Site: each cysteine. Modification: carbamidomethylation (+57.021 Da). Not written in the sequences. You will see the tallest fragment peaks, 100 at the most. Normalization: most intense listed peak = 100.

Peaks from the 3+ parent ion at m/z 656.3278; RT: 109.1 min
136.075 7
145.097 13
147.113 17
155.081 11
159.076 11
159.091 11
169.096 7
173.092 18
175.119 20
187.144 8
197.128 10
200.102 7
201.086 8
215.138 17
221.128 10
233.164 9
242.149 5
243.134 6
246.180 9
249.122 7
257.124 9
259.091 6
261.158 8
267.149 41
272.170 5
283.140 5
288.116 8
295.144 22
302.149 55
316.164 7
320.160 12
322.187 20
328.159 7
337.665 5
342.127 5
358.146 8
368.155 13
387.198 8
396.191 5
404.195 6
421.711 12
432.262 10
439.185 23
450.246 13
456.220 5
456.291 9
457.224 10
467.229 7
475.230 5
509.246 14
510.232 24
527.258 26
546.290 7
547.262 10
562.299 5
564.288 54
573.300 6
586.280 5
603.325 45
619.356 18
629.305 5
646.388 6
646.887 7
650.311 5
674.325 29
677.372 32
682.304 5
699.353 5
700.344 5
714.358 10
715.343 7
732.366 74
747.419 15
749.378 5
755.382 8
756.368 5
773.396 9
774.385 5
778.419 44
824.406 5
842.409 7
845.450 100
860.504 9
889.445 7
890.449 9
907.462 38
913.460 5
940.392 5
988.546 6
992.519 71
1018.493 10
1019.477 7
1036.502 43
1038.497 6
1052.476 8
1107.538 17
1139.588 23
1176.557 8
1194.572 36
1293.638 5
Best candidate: QAAGGAAFVSAEETLNQFR
Match confidence: 0.99
Alternative assignments: none
Bonds covered: 15 of 18; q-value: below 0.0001; Protein match: Xaa-Pro dipeptidase (BATR1942_04690, A0ABM5LVU1); Protein positions: 117-135; Organism: Bacillus atrophaeus; Residues the ladder does not order: Q1-A2, A3-G4, G5-A6
Ion assignments: [(175.119, "y1"), (200.102, "b2"), (257.124, "internal AAGG"), (288.116, "internal SAE"), (322.187, "y2"), (328.159, "b4"), (368.155, "b5-NH3"), (450.246, "y3"), (456.220, "b6"), (509.246, "b7-H2O"), (510.232, "b7-NH3"), (527.258, "b7"), (547.262, "y4-NH3"), (564.288, "y4"), (674.325, "b8"), (677.372, "y5"), (755.382, "b9-H2O"), (773.396, "b9"), (778.419, "y6"), (842.409, "b10-H2O"), (889.445, "y7-H2O"), (907.462, "y7"), (913.460, "b11-H2O"), (1018.493, "y8-H2O"), (1019.477, "y8-NH3"), (1036.502, "y8"), (1107.538, "y9"), (1176.557, "y10-H2O"), (1194.572, "y10"), (1293.638, "y11")]

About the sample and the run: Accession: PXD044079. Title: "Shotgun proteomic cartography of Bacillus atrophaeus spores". Source organism: Bacillus atrophaeus ATCC 9372. Sample details: strain: ATCC 9372; material: spores; extract: SDS-PAGE single band, trypsin digest. Digestion enzyme: trypsin. Instrument of acquisition: Q Exactive HF.